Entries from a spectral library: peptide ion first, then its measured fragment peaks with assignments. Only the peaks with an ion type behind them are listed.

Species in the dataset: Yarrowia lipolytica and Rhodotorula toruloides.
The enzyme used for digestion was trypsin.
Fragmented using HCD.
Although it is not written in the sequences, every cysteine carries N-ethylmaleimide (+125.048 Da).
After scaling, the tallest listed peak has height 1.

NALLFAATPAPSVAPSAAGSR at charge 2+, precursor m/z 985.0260
158.092,0.01 = a2
186.087,0.03 = b2
271.176,0.03 = a3
299.171,0.15 = b3
319.172,0.01 = y3
390.208,0.01 = y4
412.255,0.08 = b4
445.281,0.01 = internal ALLF
531.327,0.01 = a5
542.298,0.03 = b5-NH3
559.323,0.04 = b5
602.364,0.01 = a6
613.334,0.05 = b6-NH3
630.361,0.04 = b6
634.836,0.01 = y14(2+)
645.331,0.07 = y7
684.371,0.05 = b7-NH3
701.399,0.04 = b7
716.369,0.05 = y8
774.446,0.01 = a8
784.433,0.03 = b8-H2O
785.421,0.04 = b8-NH3
802.445,0.06 = b8
976.021,0.05 = parent-H2O(2+)
999.519,0.15 = y11
1070.556,0.04 = y12
1167.609,1.00 = y13
1268.655,0.26 = y14
1321.681,0.03 = y15-H2O
1339.693,0.19 = y15
1392.721,0.02 = y16-H2O
1410.730,0.15 = y16
1539.782,0.01 = y17-H2O
1557.797,0.10 = y17
1670.879,0.02 = y18
Reliability: firm